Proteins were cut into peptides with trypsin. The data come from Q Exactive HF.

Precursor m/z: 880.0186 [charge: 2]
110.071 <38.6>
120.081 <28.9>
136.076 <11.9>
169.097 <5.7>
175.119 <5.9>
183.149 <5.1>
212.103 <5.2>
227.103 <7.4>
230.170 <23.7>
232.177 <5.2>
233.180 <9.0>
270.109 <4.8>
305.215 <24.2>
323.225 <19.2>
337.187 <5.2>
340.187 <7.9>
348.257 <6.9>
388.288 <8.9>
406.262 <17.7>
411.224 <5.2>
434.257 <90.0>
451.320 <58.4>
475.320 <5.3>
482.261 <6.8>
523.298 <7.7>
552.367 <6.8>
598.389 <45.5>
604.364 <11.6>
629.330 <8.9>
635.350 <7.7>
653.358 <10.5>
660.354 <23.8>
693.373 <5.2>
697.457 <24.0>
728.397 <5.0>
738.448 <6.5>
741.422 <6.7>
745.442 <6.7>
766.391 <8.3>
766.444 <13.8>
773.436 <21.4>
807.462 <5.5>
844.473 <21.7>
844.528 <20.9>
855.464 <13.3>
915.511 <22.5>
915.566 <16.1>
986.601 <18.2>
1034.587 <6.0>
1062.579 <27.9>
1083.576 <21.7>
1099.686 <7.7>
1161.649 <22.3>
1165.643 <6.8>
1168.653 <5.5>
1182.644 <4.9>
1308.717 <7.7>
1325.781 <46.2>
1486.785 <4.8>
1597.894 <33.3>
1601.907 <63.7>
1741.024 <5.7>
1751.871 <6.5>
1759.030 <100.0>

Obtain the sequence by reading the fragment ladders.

From precursor m/z 880.0186 and charge 2+, the neutral mass comes to 1758.023 Da.

y series, C-terminal end first, starting from the mass of water plus a proton (19.018):
y1 451.320: +432.302 = K(+304.21)
y2 598.389: +147.069 = F
y3 697.457: +99.068 = V
y4 844.528: +147.071 = F
y5 915.566: +71.038 = A
y6 986.601: +71.035 = A
y7 1099.686: +113.085 = L/I
y9 1325.781: +226.095 = a gap that may be E + P (this step gives no order)
Step from the last y ion to MH+: 433.25 = E with the terminal +304.21

Start at 1.007 (a proton) and follow the b series from the N-terminus:
b1 434.257: +433.250 = E with the terminal +304.21
b3 660.354: +226.097 = a gap that may be E + P (this step gives no order)
b4 773.436: +113.082 = L/I
b5 844.473: +71.037 = A
b6 915.511: +71.038 = A
b7 1062.579: +147.068 = F
b8 1161.649: +99.070 = V
b9 1308.717: +147.068 = F
Step from the final b ion to the whole peptide (MH+ - H2O): 432.30 = K(+304.21)

The steps fix (tmtpro)-E(226.097 Da)LAAFVFK(tmtpro), where a mass stands for residues that they leave open. Each L may be isoleucine.

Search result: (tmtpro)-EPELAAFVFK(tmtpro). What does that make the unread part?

PE accounts for the 226.097 gap (calc. 226.095).
Whole peptide: calculated 1758.021 Da, measured 1758.023.

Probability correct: 0.99
Peaks accounted for: 1759.030 parent, 434.257 b1, 451.320 y1, 1325.781 y9, 598.389 y2, 120.081 immonium F, 1062.579 b7, 305.215 tag ion, 697.457 y3, 660.354 b3, 915.511 b6, 1161.649 b8, 844.473 b5, 773.436 b4, 844.528 y4, 986.601 y6, 406.262 a1, 915.566 y5, 629.330 internal-PELAAF, 340.187 internal-PEL, 1099.686 y7, 1308.717 b9, 227.103 internal-PE, 482.261 internal-PELAA, 745.442 a4, 1034.587 a7, 411.224 internal-PELA